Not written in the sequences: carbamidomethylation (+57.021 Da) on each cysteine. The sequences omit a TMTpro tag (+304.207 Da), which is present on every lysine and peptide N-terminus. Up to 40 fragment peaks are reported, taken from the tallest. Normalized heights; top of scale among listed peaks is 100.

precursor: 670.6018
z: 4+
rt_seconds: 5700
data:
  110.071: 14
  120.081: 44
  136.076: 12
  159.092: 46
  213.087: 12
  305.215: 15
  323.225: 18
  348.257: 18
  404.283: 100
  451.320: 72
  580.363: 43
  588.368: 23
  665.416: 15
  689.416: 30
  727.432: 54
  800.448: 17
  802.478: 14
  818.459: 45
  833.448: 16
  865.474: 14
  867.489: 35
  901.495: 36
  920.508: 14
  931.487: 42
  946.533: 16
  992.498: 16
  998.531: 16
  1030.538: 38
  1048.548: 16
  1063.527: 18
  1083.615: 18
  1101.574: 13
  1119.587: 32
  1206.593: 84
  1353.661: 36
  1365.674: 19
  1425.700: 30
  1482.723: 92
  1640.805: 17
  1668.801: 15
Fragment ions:
451.32 → y1
580.36 → y2
727.43 → y3
931.49 → y5
404.28 → b1
588.37 → b3
689.42 → b4
818.46 → b5
1048.55 → b7
1119.59 → b8
867.49 → y5-CH4SO
998.53 → y6-CH4SO
800.45 → b5-H2O
901.50 → b6-H2O
1030.54 → b7-H2O
1101.57 → b8-H2O
120.08 → immonium F
305.22 → tag ion
Match: VPSTETEALASNLMGM(ox)FEK
Reliability: 0.98
Alternatives: none found
Precursor error: -0.4 ppm
Bonds covered: 10 of 18
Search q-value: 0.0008
From protein: Rab GDP dissociation inhibitor alpha (Gdi1, P50398)
Position in protein: 119-137
Taxon: Rattus norvegicus

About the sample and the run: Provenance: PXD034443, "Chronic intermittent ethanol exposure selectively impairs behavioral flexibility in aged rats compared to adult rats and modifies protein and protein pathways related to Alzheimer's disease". The sample was taken from Rattus norvegicus. Conditions of this sample: material: hippocampus; time: aged (70 weeks old at start); tmt mix: ethanol gavage and water gavage rats; fraction: 4. Peptides were produced with trypsin as the protease. Which instrument? Q Exactive HF.